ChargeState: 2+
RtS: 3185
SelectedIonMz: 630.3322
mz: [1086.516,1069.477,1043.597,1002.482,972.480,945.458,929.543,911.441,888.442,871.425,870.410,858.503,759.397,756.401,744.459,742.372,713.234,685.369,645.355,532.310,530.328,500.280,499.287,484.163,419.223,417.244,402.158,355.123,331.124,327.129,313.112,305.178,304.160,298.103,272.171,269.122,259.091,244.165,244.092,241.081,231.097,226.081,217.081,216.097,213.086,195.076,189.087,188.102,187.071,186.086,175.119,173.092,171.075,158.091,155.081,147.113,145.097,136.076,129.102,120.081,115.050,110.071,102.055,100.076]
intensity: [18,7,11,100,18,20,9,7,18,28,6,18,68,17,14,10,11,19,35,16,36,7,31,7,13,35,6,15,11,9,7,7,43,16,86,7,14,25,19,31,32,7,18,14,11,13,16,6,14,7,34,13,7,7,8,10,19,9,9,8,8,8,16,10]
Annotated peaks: y1+ +K = 147.113; y3+ +SA = 305.178; y4+ +N = 419.223; y5+ +I = 532.310; y7+ +IV = 744.459; y8+ +N = 858.503; y9+ +A = 929.543; y10+ +N = 1043.597; b2+ +SE = 217.081; b3+ +N = 331.124; b4+ +A = 402.158; y1-H2O+ = 129.102; b3-H2O+ = 313.112; a2+ = 189.087; immonium E = 102.055
Top hit: SENANIVINSAK
Assignment confidence: very likely
PTMs: none
Formula: C52H90N16O20
Cleavages seen: 8 of 11
From protein: Fimbrin (SAC6, A0A1D8PPY8)
Residues: 220-231
Protein's organism: Candida albicans
Residues whose order the peaks leave open: S1-E2, I6-V7, S10-A11

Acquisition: The protease used was trypsin. Fragmentation by HCD.